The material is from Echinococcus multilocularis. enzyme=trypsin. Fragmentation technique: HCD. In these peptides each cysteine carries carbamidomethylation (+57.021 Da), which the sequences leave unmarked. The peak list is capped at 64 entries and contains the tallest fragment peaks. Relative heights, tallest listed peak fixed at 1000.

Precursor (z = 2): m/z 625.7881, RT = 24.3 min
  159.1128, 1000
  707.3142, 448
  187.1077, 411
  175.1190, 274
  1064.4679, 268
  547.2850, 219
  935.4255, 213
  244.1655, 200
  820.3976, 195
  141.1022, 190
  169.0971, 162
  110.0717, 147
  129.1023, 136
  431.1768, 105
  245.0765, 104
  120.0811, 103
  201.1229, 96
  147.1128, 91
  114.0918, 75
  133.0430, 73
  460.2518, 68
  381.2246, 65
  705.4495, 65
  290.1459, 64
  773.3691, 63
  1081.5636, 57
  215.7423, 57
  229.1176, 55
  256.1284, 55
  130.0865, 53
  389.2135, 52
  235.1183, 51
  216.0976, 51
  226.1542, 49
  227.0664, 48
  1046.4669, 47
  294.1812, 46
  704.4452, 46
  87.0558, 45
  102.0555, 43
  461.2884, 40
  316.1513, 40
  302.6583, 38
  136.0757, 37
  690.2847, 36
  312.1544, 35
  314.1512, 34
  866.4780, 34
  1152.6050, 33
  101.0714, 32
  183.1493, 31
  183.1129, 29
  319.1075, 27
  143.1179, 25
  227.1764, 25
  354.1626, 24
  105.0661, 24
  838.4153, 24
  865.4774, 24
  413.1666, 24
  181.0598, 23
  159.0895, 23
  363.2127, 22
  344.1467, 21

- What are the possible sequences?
  SVEDICSAVDR
Est. probability: 0.99

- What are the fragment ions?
  - E immonium, 102.0555
- C(cam) immonium, 133.0430
- a2, 159.1128
- b2-H2O, 169.0971
- y1, 175.1190
- b2, 187.1077
- int. VE-CO, 201.1229
- int. ED-H2O, 227.0664
- int. VE, 229.1176
- int. ED, 245.0765
- y2, 290.1459
- b3, 316.1513
- int. CSA, 319.1075
- int. VED, 344.1467
- y6++, 354.1626
- y3, 389.2135
- b4-H2O, 413.1666
- b4, 431.1768
- y4, 460.2518
- y5, 547.2850
- y6-NH3, 690.2847
- y6, 707.3142
- y7, 820.3976
- y8, 935.4255
- y9-H2O, 1046.4669
- y9, 1064.4679